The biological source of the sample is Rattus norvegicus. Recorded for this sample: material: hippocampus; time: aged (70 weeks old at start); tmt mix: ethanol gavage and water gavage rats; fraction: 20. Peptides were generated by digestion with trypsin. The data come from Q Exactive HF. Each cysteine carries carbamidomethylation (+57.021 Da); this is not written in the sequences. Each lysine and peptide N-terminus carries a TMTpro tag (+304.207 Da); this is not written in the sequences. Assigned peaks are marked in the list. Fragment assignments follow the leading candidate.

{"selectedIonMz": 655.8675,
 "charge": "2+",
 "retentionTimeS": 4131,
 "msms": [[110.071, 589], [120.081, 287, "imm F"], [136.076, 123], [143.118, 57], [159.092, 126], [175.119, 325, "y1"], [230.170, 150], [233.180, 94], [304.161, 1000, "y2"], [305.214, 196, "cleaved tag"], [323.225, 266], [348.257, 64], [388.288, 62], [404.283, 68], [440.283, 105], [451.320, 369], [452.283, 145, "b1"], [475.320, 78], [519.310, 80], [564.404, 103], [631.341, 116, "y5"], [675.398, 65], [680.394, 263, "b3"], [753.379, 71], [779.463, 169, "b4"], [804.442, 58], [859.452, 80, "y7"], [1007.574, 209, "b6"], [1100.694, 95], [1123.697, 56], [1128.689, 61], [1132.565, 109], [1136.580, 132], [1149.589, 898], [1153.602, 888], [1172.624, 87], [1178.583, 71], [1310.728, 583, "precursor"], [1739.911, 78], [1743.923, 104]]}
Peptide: FVEVLDER
Estimated probability: 99%
Formula: C53[13C]7H96N12[15N]2O18; Monoisotopic mass: 1309.7203 Da; Error: +0.1 ppm; Share of listed intensity explained: 40%; Cleavages seen: 5 of 7; Protein match: Small G protein signaling modulator 3 (Sgsm3, Q6P6R7); Residues: 532-539; Protein's organism: Rattus norvegicus; Precursor neutral mass: 1309.720 Da; Order not shown by the fragments: V2-E3, L5-D6